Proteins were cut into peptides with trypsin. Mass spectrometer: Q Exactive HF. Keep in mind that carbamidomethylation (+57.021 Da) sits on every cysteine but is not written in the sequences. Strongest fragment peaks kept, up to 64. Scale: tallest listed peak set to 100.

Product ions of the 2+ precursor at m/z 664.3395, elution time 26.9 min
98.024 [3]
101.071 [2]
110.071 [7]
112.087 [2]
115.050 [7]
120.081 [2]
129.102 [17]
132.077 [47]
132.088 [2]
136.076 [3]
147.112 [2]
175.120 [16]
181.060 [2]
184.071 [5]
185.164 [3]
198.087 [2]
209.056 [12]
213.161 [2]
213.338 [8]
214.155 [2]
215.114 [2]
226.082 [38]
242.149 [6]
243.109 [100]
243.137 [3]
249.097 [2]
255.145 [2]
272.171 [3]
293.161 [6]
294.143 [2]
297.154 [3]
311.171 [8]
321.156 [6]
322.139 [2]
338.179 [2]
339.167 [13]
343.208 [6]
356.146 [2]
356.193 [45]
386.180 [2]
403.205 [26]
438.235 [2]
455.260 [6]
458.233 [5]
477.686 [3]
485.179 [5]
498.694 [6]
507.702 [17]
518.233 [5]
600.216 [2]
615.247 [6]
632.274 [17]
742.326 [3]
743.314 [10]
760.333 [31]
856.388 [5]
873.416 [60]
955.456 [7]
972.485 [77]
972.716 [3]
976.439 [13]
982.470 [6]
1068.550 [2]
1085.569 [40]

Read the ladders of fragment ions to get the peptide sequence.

Given a precursor m/z of 664.3395 and a charge of 2+, the neutral mass equals 1326.664 Da.

From a start of water plus a proton (19.018), the y ions read from the C-terminal end:
y1 175.120: +156.102 = R
y3 403.205: +228.085 = a mass that would fit M + P, or N + N
y4 518.233: +115.028 = D
y5 632.274: +114.041 = N
y6 760.333: +128.059 = Q
y7 873.416: +113.083 = L/I
y8 972.485: +99.069 = V
y9 1085.569: +113.084 = L/I
MH+ - last y ion: 242.10 = a mass that would fit N + Q

b series, read from the N-terminus, starting from a proton (1.007):
b2 243.109: +242.102 = a mass that would fit N + Q
b3 356.193: +113.084 = L/I
b4 455.260: +99.067 = V

Putting the steps together: [gap 242.102]LVLQND[gap 228.085]R. This is not a full sequence. Leu and Ile weigh the same, so both are written L.

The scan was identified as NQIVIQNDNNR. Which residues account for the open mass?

- NQ: calculated 242.102, observed 242.102
- NN: calculated 228.086, observed 228.085
Total: 1326.664 Da calculated, 1326.664 Da from the precursor.

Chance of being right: 0.99
Interpreted peaks: {"b2": 243.109, "y8": 972.485, "y7": 873.416, "b3": 356.193, "y9": 1085.569, "b2-NH3": 226.082, "y6": 760.333, "y3": 403.205, "y5": 632.274, "y1": 175.120, "b3-NH3": 339.167, "y8-NH3": 955.456, "internal QI": 242.149, "b4": 455.260, "y5-NH3": 615.247, "y4": 518.233, "y7-NH3": 856.388, "internal IV-CO": 185.164, "y6-H2O": 742.326, "internal IV": 213.161, "y9-NH3": 1068.550, "b4-NH3": 438.235, "y3-NH3": 386.180, "b3-H2O": 338.179, "imm. Q": 101.071, "internal QI-CO": 214.155, "imm. R-NH3": 112.087, "a2": 215.114}